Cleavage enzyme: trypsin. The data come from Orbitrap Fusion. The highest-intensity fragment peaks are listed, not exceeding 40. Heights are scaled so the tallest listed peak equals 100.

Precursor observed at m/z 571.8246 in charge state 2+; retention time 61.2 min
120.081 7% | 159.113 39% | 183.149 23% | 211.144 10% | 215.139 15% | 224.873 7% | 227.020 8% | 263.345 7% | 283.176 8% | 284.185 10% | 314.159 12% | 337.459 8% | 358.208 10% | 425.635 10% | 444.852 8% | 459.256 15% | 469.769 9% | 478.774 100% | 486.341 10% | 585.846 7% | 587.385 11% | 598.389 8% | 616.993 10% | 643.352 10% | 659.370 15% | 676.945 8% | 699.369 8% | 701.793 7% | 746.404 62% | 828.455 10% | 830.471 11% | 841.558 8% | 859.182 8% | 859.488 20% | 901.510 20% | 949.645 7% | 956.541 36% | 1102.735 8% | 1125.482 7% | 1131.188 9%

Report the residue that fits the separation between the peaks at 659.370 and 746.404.
Subtraction gives 87.034, which matches the residue mass of serine (S) (87.032).

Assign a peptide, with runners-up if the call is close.
  SVPLSSITGPGK (99%)

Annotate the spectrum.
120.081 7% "none" | 159.113 39% "a2" | 183.149 23% "int PL-CO" | 211.144 10% "int PL" | 215.139 15% "int IT" | 224.873 7% "none" | 227.020 8% "none" | 263.345 7% "none" | 283.176 8% "y3-H2O" | 284.185 10% "none" | 314.159 12% "none" | 337.459 8% "none" | 358.208 10% "y4" | 425.635 10% "none" | 444.852 8% "none" | 459.256 15% "y5" | 469.769 9% "y10-H2O++" | 478.774 100% "y10++" | 486.341 10% "none" | 585.846 7% "none" | 587.385 11% "none" | 598.389 8% "none" | 616.993 10% "none" | 643.352 10% "none" | 659.370 15% "y7" | 676.945 8% "none" | 699.369 8% "none" | 701.793 7% "none" | 746.404 62% "y8" | 828.455 10% "none" | 830.471 11% "none" | 841.558 8% "none" | 859.182 8% "none" | 859.488 20% "y9" | 901.510 20% "none" | 949.645 7% "none" | 956.541 36% "y10" | 1102.735 8% "none" | 1125.482 7% "none" | 1131.188 9% "none"

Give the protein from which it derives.
Thioredoxin domain-containing protein (CHLRE_02g094100v5, A8I9L1), residues 54 to 65.

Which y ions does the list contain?
y4, y5, y7, y8, y9 and y10.